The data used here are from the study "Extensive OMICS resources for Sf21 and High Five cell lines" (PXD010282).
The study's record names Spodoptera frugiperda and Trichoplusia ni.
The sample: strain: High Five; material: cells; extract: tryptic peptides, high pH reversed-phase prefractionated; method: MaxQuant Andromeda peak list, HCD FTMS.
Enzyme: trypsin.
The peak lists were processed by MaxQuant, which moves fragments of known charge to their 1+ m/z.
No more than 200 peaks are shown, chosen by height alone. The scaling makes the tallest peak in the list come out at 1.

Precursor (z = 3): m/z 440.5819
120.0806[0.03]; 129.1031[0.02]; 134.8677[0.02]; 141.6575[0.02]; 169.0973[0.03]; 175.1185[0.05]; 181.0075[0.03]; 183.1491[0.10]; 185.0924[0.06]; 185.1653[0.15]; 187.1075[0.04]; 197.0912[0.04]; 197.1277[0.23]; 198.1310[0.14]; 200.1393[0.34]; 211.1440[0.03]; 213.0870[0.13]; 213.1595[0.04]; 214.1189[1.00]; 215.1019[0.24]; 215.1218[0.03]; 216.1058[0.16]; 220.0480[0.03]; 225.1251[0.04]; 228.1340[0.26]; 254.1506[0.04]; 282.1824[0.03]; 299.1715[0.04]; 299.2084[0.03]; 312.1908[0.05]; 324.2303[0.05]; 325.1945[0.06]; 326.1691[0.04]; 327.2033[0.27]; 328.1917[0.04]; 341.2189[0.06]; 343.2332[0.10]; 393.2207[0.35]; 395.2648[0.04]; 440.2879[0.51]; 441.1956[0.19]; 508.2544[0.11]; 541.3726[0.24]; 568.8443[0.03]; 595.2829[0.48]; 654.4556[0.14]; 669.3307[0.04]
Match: IVQGLTISDFAR (prob. 0.99)
Mods: none | Monoisotopic mass: 1318.7245 Da | Error: -0.5 ppm | Explained intensity: 21% | Backbone bonds with an ion: 6 of 11 | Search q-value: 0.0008 | Organism: Trichoplusia ni | Neutral mass: 1318.724 Da
Marked peaks:
120.0806 → Imm-F
175.1185 → y1
185.1653 → a2
213.1595 → b2
299.1715 → int(QGL)
341.2189 → b3
393.2207 → y3
508.2544 → y4
595.2829 → y5